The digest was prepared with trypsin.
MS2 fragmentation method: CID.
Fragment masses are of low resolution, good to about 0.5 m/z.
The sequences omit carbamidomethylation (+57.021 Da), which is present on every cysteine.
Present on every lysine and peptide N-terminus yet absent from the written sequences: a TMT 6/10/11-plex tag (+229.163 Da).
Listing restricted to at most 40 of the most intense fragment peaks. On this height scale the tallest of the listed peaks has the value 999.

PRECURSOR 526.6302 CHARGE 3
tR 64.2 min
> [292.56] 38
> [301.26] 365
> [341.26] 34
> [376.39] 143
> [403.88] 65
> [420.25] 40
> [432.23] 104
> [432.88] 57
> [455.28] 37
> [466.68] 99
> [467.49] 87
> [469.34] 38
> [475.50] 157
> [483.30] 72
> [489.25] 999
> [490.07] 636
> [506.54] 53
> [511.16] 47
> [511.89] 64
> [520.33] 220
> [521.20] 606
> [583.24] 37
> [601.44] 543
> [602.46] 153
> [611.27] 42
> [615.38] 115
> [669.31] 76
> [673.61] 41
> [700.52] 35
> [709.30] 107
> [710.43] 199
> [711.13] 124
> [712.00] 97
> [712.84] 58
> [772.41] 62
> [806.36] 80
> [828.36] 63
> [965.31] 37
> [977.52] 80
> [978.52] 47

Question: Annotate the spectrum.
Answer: 376.39 [y1] | 601.44 [y3] | 301.26 [y3++] | 772.41 [y5] | 455.28 [y6++] | 669.31 [b3] | 806.36 [b4] | 403.88 [b4++] | 432.23 [b5++] | 977.52 [b6] | 489.25 [b6++] | 602.46 [y3 isotope] | 978.52 [b6 isotope]

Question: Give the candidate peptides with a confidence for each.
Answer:
1. YIYHGNPQK (almost certain)

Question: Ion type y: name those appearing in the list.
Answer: y1, y3, y5 and y6.

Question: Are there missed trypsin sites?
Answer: No, none.

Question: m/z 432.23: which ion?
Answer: m/z 432.23 is identified as b5++, representing the first 5 residues (YIYHG), charge 2+.